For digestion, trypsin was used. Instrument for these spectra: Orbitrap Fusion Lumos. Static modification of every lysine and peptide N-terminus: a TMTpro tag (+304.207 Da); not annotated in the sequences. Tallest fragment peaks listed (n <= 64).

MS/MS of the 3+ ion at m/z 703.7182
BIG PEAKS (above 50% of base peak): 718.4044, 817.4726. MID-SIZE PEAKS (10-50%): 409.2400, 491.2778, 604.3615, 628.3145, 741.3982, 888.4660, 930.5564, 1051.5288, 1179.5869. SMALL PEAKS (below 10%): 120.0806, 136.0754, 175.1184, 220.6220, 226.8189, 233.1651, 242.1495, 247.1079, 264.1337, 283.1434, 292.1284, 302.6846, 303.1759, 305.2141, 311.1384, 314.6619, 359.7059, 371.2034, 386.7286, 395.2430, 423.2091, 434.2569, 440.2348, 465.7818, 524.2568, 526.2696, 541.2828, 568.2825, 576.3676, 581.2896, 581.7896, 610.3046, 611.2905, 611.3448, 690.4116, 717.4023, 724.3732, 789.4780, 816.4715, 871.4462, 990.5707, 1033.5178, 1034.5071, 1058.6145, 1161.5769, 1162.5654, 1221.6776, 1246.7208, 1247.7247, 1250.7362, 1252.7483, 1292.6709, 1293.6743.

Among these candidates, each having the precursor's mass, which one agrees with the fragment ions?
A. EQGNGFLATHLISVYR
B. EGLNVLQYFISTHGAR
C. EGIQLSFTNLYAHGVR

B

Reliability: 99%
Labelled peaks: 175.1184 is y1, 303.1759 is y3, 440.2348 is y4, 220.6220 is y4++, 541.2828 is y5, 628.3145 is y6, 314.6619 is y6++, 741.3982 is y7, 371.2034 is y7++, 888.4660 is y8, 1051.5288 is y9, 526.2696 is y9++, 1179.5869 is y10, 1292.6709 is y11, 434.2569 is b1, 491.2778 is b2, 604.3615 is b3, 718.4044 is b4, 817.4726 is b5, 930.5564 is b6, 1058.6145 is b7, 1221.6776 is b8, 423.2091 is y4-NH3, 524.2568 is y5-NH3, 610.3046 is y6-H2O, 611.2905 is y6-NH3, 724.3732 is y7-NH3, 871.4462 is y8-NH3, 1033.5178 is y9-H2O, 1034.5071 is y9-NH3, 1161.5769 is y10-H2O, 1162.5654 is y10-NH3, 581.2896 is y10-H2O++, 581.7896 is y10-NH3++, 576.3676 is a3, 690.4116 is a4, 789.4780 is a5, 242.1495 is int(LQ), 264.1337 is int(QY-CO), 283.1434 is int(YF-CO), 292.1284 is int(QY), 311.1384 is int(YF), 120.0806 is imm(F), 136.0754 is imm(Y), 305.2141 is tag ion, 1293.6743 is y11 isotope